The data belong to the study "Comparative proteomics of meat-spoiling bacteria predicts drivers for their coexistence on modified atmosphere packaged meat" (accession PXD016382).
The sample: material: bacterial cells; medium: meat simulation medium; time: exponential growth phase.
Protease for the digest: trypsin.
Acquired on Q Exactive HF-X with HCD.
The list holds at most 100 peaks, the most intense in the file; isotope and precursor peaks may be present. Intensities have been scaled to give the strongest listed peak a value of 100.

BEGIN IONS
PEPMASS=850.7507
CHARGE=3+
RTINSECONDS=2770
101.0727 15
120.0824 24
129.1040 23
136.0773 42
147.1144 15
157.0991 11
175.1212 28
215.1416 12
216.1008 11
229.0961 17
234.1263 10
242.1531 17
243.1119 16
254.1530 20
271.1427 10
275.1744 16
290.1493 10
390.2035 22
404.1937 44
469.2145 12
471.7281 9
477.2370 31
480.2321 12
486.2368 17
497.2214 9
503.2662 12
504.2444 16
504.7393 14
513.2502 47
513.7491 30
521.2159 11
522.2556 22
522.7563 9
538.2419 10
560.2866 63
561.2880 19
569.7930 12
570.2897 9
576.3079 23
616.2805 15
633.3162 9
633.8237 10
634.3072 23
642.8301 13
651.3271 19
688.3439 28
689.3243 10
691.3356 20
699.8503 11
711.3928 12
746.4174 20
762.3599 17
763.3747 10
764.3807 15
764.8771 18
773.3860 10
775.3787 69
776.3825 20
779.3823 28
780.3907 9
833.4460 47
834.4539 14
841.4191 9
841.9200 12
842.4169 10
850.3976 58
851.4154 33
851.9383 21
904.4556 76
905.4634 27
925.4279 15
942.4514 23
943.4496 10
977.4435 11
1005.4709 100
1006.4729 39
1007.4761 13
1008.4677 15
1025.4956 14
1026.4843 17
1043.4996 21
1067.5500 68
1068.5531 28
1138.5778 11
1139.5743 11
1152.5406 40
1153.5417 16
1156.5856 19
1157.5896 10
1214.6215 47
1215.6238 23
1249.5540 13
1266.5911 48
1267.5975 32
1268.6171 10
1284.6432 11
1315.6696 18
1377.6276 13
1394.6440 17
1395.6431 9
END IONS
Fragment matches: 101.07 a_1 | 120.08 immonium F | 129.10 int GV-CO | 136.08 immonium Y | 157.10 int GV | 175.12 y_1 | 215.14 int TL | 216.10 b_2 | 242.15 int QI | 243.11 int QN | 271.14 int GVN | 290.15 y_2 | 390.20 b_8²⁺ | 404.19 y_3 | 471.73 b_9²⁺ | 486.24 y_4-NH3 | 503.27 y_4 | 513.25 b_10-H2O²⁺ | 513.75 b_10-H2O²⁺ 13C | 521.22 b_5-NH3 | 522.26 b_10²⁺ | 522.76 b_10²⁺ 13C | 538.24 b_5 | 560.29 y_5 | 561.29 y_5 13C | 569.79 b_11-H2O²⁺ | 570.29 b_11-H2O²⁺ 13C | 633.32 b_6-H2O | 633.82 b_12-H2O²⁺ | 634.31 b_12-NH3²⁺ | 642.83 b_12²⁺ | 651.33 b_6 | 688.34 y_6 | 691.34 b_13-NH3²⁺ | 699.85 b_13²⁺ | 762.36 b_8-NH3 | 764.38 b_14-H2O²⁺ | 764.88 b_14-NH3²⁺ | 773.39 b_14²⁺ | 775.38 y_7 | 776.38 y_7 13C | 779.38 b_8 | 780.39 b_8 13C | 925.43 b_9-NH3 | 942.45 b_9 | 943.45 b_9 13C | 1005.47 y_9 | 1006.47 y_9 13C | 1007.48 y_9 13C2 | 1025.50 b_10-H2O | 1026.48 b_10-NH3 | 1043.50 b_10 | 1138.58 b_11-H2O | 1139.57 b_11-H2O 13C | 1152.54 y_10 | 1153.54 y_10 13C | 1156.59 b_11 | 1157.59 b_11 13C | 1249.55 y_11-NH3 | 1266.59 y_11 | 1267.60 y_11 13C | 1284.64 b_12 | 1377.63 y_12-NH3 | 1394.64 y_12 | 1395.64 y_12 13C
Peptide matches:
1) QSGHQIGAYTLQNFTESQGVNDR: 99%
Mass error: +16.0 ppm
Backbone bonds with an ion: 17 of 22
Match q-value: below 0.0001